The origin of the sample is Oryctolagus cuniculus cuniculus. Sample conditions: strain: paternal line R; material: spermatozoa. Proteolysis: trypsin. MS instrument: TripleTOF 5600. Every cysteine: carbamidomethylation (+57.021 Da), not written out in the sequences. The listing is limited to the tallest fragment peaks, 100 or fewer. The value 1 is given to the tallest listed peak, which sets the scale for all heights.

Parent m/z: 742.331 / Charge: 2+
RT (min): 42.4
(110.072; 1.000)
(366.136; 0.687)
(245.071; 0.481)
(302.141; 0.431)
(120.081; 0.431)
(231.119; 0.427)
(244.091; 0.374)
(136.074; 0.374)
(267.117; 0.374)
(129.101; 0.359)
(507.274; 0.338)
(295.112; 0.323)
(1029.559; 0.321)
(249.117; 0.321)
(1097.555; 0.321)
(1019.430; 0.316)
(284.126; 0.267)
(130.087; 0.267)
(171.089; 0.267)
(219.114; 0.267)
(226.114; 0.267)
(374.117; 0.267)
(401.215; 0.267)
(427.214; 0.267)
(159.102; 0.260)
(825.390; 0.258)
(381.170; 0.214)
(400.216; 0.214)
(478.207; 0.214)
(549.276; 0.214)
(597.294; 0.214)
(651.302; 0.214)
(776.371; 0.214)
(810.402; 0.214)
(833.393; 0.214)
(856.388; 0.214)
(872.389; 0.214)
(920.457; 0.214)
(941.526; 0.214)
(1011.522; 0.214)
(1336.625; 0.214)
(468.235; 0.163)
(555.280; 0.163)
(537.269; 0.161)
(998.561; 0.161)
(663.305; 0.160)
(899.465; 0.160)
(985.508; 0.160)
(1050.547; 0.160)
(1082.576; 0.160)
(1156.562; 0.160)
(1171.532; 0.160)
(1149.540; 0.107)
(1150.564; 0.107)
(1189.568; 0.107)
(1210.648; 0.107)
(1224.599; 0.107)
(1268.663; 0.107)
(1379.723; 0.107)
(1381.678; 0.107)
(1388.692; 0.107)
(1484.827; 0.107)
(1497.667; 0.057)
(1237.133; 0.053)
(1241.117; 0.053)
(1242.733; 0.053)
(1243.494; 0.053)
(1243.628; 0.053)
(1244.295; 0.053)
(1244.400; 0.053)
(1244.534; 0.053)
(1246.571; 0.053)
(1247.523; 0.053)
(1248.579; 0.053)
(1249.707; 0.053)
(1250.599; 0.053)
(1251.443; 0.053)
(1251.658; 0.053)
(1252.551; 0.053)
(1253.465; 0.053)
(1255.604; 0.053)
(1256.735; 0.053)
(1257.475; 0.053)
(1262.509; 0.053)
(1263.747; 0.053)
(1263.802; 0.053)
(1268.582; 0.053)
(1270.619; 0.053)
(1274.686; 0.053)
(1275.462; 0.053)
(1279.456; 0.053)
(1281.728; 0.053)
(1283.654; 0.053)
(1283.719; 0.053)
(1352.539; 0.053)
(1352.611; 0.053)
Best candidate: M[+15.9949]FAVYDGFDGFAK (90%)
Mods: oxidation on M1
Elemental formula: C70H94N14O20S
Calculated monoisotopic mass: 1482.6490 Da
Share of listed intensity explained: 15%
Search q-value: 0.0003
From protein: ATP-dependent 6-phosphofructokinase, platelet type (PFKP, P47859)
Residues: 443-455
Taxon: Oryctolagus cuniculus
Order not shown by the fragments: A3-Y5, D6-F8, D9-K13
Peak identities:
537.269,y5
856.388,y8 +DGF
1189.568,y11 +AVY
1336.625,y12 +F
295.112,b2 +M[+15.9949]F
130.087,y1-NH3
1171.532,y11-H2O
267.117,a2
120.081,F immonium
136.074,Y immonium